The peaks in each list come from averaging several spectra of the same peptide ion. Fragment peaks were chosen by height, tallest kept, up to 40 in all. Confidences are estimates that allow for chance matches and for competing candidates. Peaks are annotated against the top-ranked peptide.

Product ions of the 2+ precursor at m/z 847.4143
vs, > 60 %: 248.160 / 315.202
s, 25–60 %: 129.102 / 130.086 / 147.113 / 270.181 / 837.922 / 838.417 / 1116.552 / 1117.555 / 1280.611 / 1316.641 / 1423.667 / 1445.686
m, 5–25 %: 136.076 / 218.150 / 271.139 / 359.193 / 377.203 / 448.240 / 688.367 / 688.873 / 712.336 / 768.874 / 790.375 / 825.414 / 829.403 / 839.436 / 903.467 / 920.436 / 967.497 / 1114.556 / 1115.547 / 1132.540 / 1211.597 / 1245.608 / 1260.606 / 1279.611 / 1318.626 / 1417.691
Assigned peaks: y1 +K (147.113), y2 +T (248.160), y3 +E (377.203), y4 +A (448.240), b3 +GVI (270.181), b8 (903.467), b10 +PN[+0.9840] (1115.547), y1-NH3 (130.086), y3-H2O (359.193), a2 (129.102), imm(Y) (136.076), b10 M+1 (1116.552)
Best match: GVIYQGREPN[+0.9840]MAETK
Confidence: firm
PTMs: deamidation on N10 | Elemental formula: C72H116N20O25S | Matched intensity: 36% | Bond coverage: 7 of 14 | Protein: NADP-dependent malic enzyme (maeB, P76558) | Position in protein: 223-237 | Organism: Escherichia coli | Order not shown by the fragments: G1-I3, Y4-E8, P9-N10

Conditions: The origin of the sample is Escherichia coli. Fragment ions were generated by HCD.